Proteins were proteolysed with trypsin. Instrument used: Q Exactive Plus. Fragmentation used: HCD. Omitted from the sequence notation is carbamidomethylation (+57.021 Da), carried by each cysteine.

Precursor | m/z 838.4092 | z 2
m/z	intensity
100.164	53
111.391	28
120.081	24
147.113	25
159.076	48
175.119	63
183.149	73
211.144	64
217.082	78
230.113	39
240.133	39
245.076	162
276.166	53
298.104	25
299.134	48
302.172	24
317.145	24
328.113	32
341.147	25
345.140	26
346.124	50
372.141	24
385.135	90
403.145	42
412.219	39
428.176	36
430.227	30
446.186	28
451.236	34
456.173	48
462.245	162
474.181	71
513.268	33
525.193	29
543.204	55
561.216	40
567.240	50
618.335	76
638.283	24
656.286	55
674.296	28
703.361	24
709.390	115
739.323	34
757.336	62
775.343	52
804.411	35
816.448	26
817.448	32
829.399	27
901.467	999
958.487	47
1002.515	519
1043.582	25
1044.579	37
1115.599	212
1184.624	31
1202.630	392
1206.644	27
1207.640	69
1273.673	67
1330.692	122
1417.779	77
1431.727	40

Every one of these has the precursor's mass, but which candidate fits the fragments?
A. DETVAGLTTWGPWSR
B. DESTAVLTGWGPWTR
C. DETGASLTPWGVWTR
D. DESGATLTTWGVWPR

C, i.e. DETGASLTPWGVWTR. Matched b and y ions per candidate: 5 for A, 5 for B, 20 for C and 10 for D.

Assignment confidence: secure
Marked peaks: internal-TG 159.076; y1 175.119; a2 217.082; internal-TGA 230.113; b2 245.076; y2 276.166; internal-SLT 302.172; internal-TGAS 317.145; b3-H2O 328.113; b3 346.124; b4-H2O 385.135; b4 403.145; a5 446.186; y7++ 451.236; b5-H2O 456.173; y3 462.245; b5 474.181; b6-H2O 543.204; b6 561.216; y5 618.335; b7-H2O 656.286; b7 674.296; b8-H2O 757.336; b8 775.343; y6 804.411; precursor-H2O++ 829.399; y7 901.467; y8 1002.515; y9 1115.599; y10-H2O 1184.624; y10 1202.630; y11 1273.673; y12 1330.692; y13 1431.727